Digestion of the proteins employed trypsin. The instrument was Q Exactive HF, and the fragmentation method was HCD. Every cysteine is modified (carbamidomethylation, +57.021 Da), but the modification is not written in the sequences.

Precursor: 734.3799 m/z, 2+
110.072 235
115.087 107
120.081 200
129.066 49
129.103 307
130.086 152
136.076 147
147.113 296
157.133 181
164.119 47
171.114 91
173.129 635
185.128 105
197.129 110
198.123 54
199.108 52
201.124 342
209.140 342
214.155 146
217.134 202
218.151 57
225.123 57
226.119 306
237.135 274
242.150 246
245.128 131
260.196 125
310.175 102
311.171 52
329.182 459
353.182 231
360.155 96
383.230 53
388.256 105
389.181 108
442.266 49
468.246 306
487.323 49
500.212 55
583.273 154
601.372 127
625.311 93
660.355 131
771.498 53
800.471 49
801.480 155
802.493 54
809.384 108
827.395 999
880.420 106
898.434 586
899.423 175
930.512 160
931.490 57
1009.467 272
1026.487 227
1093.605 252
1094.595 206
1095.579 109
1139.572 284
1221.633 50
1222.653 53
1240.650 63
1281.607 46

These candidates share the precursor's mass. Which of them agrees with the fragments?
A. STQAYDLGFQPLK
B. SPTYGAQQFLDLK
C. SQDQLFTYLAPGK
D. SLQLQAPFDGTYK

Option: D; peptide: SLQLQAPFDGTYK. The b and y ion matches total 3 for A, 2 for B, 1 for C and 11 for D.

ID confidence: near certain, 99%
Ion assignments: 147.113 [y1]; 310.175 [y2]; 468.246 [y4]; 583.273 [y5]; 827.395 [y7]; 898.434 [y8]; 1026.487 [y9]; 1139.572 [y10]; 201.124 [b2]; 329.182 [b3]; 442.266 [b4]; 129.103 [y1-H2O]; 130.086 [y1-NH3]; 809.384 [y7-H2O]; 880.420 [y8-H2O]; 1009.467 [y9-NH3]; 625.311 [y11-H2O 2+]; 311.171 [b3-H2O]; 173.129 [a2]; 214.155 [internal-LQ-CO]; 217.134 [internal-PF-CO]; 242.150 [internal-LQ]; 245.128 [internal-PF]; 360.155 [internal-PFD]; 120.081 [Imm-F]; 136.076 [Imm-Y]